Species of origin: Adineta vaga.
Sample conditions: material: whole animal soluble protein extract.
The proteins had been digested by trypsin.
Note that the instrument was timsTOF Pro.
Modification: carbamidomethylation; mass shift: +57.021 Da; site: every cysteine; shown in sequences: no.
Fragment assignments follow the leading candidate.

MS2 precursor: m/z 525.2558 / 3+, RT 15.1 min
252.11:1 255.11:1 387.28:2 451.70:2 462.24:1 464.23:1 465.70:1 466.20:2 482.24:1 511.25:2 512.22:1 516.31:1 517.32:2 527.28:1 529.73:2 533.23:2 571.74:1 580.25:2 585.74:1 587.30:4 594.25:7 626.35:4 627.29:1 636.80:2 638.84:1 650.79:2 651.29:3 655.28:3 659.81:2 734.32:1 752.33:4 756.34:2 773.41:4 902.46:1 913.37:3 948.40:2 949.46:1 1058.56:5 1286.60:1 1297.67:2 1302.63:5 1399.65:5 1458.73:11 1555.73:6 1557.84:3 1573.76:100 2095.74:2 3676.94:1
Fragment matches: 516.31 -> y4, 773.41 -> y6, 902.46 -> y7, 1058.56 -> y8, 587.30 -> y9(2+), 1302.63 -> y10, 1458.73 -> y11, 465.70 -> b7(2+), 529.73 -> b8(2+), 594.25 -> b9(2+), 650.79 -> b10(2+), 1399.65 -> b11, 255.11 -> b2-17, 655.28 -> b5-17, 913.37 -> b7-17, 585.74 -> b9-17(2+), 1573.76 -> precursor, 651.29 -> b10(2+) iso1
Assignment: DREDREEQELVR
Probability: 0.99
Other contenders: -
PTMs: none
Formula: C62H104N22O26
Theoretical neutral mass: 1572.7492 Da
Error: -2.3 ppm
Matched intensity: 74%
Neutral mass: 1572.746 Da
Residues the ladder does not order: none